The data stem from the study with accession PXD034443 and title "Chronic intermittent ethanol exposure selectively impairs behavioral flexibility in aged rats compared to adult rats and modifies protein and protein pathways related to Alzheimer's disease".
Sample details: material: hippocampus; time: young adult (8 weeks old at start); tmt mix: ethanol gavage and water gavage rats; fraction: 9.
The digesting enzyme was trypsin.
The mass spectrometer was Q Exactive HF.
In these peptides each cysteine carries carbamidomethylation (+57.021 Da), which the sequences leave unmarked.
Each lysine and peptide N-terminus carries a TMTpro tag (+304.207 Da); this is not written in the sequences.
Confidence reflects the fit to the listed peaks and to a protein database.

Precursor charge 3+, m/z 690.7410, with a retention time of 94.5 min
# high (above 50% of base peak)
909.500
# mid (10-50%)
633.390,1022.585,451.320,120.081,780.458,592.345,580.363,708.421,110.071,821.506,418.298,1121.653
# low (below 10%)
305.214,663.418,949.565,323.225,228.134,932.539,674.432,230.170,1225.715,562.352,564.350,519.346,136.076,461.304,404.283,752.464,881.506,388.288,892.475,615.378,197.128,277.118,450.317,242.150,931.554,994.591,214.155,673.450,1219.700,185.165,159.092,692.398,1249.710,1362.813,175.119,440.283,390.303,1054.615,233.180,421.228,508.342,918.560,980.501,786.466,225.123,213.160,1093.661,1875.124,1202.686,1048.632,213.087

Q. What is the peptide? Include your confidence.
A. ITNFELVQLQEK
How sure: confident, 99%

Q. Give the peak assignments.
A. y1 +K (451.320) | y2 +E (580.363) | y3 +Q (708.421) | y4 +L (821.506) | y5 +Q (949.565) | y6 +V (1048.632) | b1 +I (418.298) | b2 +T (519.346) | b3 +N (633.390) | b4 +F (780.458) | b5 +E (909.500) | b6 +L (1022.585) | b7 +V (1121.653) | b8 +Q (1249.710) | y2-H2O (562.352) | y5-H2O (931.554) | y5-NH3 (932.539) | b3-H2O (615.378) | b5-NH3 (892.475) | a1 (390.303) | a4 (752.464) | a5 (881.506) | a6 (994.591) | a7 (1093.661) | int. LV-CO (185.165) | int. LV (213.160) | int. QL-CO (214.155) | int. VQ (228.134) | int. QL (242.150) | int. FE (277.118) | imm F (120.081) | cleaved tag (305.214)

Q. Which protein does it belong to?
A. Putative alpha7-nAChR chaperone (Ric3, A0A9K3Y6V4), residues 141 to 152.

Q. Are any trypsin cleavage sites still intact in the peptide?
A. No, none.

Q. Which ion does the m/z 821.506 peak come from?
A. The peak at m/z 821.506 comes from y4, that is, the last 4 residues (LQEK), charge 1+.

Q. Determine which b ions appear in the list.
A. b1, b2, b3, b4, b5, b6, b7 and b8.